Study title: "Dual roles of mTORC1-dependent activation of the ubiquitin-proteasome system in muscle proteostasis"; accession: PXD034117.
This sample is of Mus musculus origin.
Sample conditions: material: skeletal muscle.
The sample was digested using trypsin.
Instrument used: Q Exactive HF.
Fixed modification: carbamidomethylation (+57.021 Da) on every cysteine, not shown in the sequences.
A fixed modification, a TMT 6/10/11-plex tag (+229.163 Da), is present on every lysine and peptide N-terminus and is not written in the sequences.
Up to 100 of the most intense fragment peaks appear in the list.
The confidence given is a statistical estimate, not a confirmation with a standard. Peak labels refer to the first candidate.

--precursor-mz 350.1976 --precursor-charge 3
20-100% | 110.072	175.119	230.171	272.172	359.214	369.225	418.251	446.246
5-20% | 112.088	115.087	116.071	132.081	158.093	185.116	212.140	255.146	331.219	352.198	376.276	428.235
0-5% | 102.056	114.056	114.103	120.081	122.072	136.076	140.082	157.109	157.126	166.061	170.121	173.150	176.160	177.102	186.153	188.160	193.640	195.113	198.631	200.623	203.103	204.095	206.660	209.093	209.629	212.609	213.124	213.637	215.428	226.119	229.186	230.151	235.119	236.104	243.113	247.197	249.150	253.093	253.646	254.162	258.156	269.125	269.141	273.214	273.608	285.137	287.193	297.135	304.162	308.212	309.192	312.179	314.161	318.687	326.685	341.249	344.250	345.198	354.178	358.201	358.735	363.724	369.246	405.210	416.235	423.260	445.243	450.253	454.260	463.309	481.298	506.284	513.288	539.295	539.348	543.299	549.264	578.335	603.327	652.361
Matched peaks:
446.25 b2
175.12 y1
110.07 immonium H
230.17 whole tag
369.23 y3
359.21 b1
272.17 y2
418.25 a2
255.15 y2-NH3
158.09 y1-NH3
428.24 b2-H2O
112.09 immonium R-NH3
331.22 a1
352.20 y3-NH3
185.12 y3^2+
543.30 b3
102.06 immonium E
157.11 y1-H2O
506.28 y4
235.12 int(PH)
195.11 int(PP)
254.16 y2-H2O
253.65 y4^2+
Suggested sequence: ESPHPPR
Confidence: confident
Modified residues: only the fixed ones
Calculated mass: 1047.5664 Da
Error: +4.3 ppm
Matched intensity: 70%
Bond coverage: 6 of 6
Protein match: Testis-expressed protein 2 (Tex2, Q6ZPJ0)
Organism: Mus musculus
Measured neutral mass: 1047.571 Da